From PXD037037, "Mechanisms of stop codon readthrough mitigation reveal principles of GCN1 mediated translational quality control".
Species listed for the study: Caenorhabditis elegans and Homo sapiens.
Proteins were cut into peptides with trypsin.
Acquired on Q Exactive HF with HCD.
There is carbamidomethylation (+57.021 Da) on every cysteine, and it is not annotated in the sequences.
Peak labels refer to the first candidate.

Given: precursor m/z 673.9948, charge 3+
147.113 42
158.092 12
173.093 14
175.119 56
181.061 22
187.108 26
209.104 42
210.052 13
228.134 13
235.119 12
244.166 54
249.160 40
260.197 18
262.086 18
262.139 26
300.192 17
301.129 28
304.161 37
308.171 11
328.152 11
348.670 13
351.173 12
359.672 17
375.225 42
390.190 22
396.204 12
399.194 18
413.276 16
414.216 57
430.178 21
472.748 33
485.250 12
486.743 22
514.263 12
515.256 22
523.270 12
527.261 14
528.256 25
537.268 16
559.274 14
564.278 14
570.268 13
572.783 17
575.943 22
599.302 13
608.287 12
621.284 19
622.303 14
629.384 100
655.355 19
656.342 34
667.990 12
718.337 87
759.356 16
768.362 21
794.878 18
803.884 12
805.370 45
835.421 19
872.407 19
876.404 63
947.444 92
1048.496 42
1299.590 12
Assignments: {"y1 +R": 175.119, "y2 +E": 304.161, "y5 +STE": 621.284, "y6 +P": 718.337, "y6++": 359.672, "y7 +S": 805.370, "y8 +A": 876.404, "y9 +A": 947.444, "y10 +T": 1048.496, "y12 +NH": 1299.590, "y14++ +HV": 768.362, "y15++ +A": 803.884, "y16++ +H": 872.407, "b3 +IYH": 414.216, "b4 +A": 485.250, "b5 +H": 622.303, "b7 +VN": 835.421, "b8++ +H": 486.743, "b9++ +T": 537.268, "b10++ +A": 572.783, "y1-NH3": 158.092, "y14-H2O++": 759.356, "y15-H2O++": 794.878, "b3-H2O": 396.204, "b9-H2O++": 528.256, "b10-NH3++": 564.278, "b11-H2O++": 599.302, "a2": 249.160, "parent-H2O+++": 667.990, "internal TA": 173.093, "internal HA": 209.104, "internal YH": 301.129, "internal AHV": 308.171}
Peptide candidates:
1. IYHAHVNHTAASPSTEER (confident)
Modifications: none
Chemical formula: C86H130N28O29
Calculated monoisotopic mass: 2018.9559 Da
Error: +3.3 ppm
Cleavages seen: 14 of 17
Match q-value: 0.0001
Organism: Caenorhabditis elegans
Order not fixed by the main ion series: I1-Y2, S14-E16